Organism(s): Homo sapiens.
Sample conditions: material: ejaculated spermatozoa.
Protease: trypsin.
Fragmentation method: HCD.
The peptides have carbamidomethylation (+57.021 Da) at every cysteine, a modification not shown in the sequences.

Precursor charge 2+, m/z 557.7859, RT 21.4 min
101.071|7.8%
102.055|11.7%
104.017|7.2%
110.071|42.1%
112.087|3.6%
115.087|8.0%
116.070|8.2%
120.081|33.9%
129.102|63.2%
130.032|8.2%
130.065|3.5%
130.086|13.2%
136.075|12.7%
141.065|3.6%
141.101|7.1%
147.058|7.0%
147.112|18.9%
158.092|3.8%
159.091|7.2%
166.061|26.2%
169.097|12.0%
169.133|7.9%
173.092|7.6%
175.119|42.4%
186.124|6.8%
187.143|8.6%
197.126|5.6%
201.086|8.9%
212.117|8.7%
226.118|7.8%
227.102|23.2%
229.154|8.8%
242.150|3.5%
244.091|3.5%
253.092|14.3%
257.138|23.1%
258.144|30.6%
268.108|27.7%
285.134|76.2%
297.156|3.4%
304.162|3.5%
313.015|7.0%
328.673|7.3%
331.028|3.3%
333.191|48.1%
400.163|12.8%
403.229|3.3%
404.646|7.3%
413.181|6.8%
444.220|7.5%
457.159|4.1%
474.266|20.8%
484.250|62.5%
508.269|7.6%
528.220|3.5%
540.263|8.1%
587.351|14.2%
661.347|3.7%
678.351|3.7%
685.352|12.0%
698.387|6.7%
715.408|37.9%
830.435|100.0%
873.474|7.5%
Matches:
  FHDQIAVER, probability 99%
Modified residues: none | Formula: C49H75N15O15 | Calculated mass: 1113.5567 Da | Error: +0.5 ppm | Intensity explained: 52% | Bonds covered: 8 of 8 | Organism: Homo sapiens
Labelled peaks: [(175.119, "y1"), (304.162, "y2"), (403.229, "y3"), (474.266, "y4"), (587.351, "y5"), (715.408, "y6"), (830.435, "y7"), (484.250, "y8 2+"), (285.134, "b2"), (400.163, "b3"), (528.220, "b4"), (158.092, "y1-NH3"), (698.387, "y6-NH3"), (257.138, "a2"), (242.150, "int(QI)"), (244.091, "int(DQ)"), (253.092, "int(HD)"), (101.071, "imm(Q)"), (102.055, "imm(E)"), (110.071, "imm(H)"), (112.087, "imm(R-NH3)"), (120.081, "imm(F)")]